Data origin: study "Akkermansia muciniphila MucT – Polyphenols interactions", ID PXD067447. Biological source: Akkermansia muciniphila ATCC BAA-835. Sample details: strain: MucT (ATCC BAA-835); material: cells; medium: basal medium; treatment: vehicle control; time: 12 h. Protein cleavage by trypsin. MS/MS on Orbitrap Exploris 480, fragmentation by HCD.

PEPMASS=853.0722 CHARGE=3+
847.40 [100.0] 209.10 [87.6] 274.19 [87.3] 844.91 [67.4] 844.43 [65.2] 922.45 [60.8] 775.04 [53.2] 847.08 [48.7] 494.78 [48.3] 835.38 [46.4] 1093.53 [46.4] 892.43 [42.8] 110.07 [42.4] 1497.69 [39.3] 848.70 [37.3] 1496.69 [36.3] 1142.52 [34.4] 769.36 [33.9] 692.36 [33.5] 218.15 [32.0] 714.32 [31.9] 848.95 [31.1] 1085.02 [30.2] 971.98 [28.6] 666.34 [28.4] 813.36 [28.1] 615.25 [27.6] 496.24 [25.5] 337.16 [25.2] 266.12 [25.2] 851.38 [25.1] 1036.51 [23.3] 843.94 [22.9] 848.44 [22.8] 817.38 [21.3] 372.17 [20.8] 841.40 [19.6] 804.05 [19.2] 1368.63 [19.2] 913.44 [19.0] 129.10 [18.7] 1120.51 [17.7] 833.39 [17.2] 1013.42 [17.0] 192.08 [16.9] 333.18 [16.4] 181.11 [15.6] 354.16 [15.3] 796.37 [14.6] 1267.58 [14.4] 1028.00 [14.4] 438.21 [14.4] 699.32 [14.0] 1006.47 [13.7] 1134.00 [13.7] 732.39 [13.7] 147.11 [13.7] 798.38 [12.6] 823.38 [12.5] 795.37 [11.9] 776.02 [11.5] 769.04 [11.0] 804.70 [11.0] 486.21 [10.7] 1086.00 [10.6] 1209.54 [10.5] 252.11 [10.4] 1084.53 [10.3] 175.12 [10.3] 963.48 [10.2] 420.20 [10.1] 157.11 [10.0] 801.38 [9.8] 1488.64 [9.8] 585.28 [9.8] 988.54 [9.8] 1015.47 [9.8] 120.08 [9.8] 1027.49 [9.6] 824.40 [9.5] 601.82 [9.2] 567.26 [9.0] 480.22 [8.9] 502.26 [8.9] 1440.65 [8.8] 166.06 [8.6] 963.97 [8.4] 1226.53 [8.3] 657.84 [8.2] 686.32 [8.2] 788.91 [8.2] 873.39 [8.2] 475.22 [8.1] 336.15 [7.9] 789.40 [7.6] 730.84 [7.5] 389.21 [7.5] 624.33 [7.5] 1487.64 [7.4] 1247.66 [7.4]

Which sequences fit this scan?
1. FSHNEVHPYDEVDWTRRDVR [confident]

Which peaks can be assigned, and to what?
110.07 is immonium H; 120.08 is immonium F; 157.11 is y1-H2O; 175.12 is y1; 252.11 is internal-HN; 274.19 is y2; 354.16 is b3-H2O; 372.17 is b3; 389.21 is y3; 480.22 is internal-HNEV; 486.21 is b4; 494.78 is y7 2+; 601.82 is y9 2+; 615.25 is b5; 657.84 is y10-NH3 2+; 666.34 is y10 2+; 686.32 is a6; 714.32 is b6; 775.04 is y18 3+; 804.05 is y19 3+; 823.38 is a7; 844.91 is y13-H2O 2+; 847.08 is prec-H2O 3+; 847.40 is prec-NH3 3+; 851.38 is b7; 913.44 is y14-H2O 2+; 922.45 is y14 2+; 963.48 is y15-NH3 2+; 971.98 is y15 2+; 988.54 is y7; 1027.49 is y16-H2O 2+; 1028.00 is y16-NH3 2+; 1036.51 is y16 2+; 1084.53 is y17-H2O 2+; 1093.53 is y17 2+; 1134.00 is b18-NH3 2+; 1142.52 is b18 2+; 1226.53 is b10
Probable co-eluting peptide: AHGATFNNPCPVYDAK, 2+, precursor 852.89. Ions: 147.11 is y1; 209.10 is b2; 218.15 is y2; 266.12 is b3; 333.18 is y3; 337.16 is b4; 438.21 is b5; 496.24 is y4; 585.28 is b6; 692.36 is y6; 699.32 is b7; 795.37 is y7; 813.36 is b8; 892.43 is y8; 1006.47 is y9; 1013.42 is b10; 1120.51 is y10; 1209.54 is b12; 1267.58 is y11; 1368.63 is y12; 1487.64 is b14; 1496.69 is y14